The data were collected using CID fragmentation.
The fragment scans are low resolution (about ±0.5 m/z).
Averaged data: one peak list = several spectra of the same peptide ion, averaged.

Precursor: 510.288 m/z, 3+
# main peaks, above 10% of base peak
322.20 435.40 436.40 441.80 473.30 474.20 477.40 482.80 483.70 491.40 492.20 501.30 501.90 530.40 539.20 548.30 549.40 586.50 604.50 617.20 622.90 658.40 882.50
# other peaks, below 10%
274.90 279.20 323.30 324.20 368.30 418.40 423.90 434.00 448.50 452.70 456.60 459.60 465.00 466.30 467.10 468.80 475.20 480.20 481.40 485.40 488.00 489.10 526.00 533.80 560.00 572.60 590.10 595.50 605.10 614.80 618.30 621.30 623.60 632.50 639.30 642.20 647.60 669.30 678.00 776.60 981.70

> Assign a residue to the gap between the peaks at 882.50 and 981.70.
The interval measures 99.20 and matches valine (V), residue mass 99.07.

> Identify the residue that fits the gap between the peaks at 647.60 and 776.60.
The distance between the peaks is 129.00, which fits the residue mass of glutamate (E), 129.04.

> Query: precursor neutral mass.
The neutral mass is 1527.842 Da, from (m/z − 1.00728) × 3.

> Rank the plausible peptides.
1. LHLSSTNEVLLFR: very strong, 99%

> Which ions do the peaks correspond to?
322.20 is y2+ | 435.40 is y3+ | 548.30 is y4+ | 647.60 is y5+ | 776.60 is y6+ | 639.30 is b6+ | 882.50 is b8+ | 441.80 is b8++ | 981.70 is b9+ | 491.40 is b9++ | 604.50 is b11++ | 678.00 is b12++ | 530.40 is y4-H2O+ | 595.50 is b11-H2O++ | 436.40 is y3+ iso1 | 549.40 is y4+ iso1

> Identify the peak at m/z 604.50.
m/z: 604.50 | Ion: b11++ | Description: the first 11 residues (LHLSSTNEVLL), charge 2+

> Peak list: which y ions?
y2, y3, y4, y5 and y6.

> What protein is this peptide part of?
SAGA complex/NuA4 acetyltransferase complex subunit Tra1 (tra1, Q9HFE8), residues 541 to 553.

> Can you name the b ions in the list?
b6, b8, b9, b11 and b12.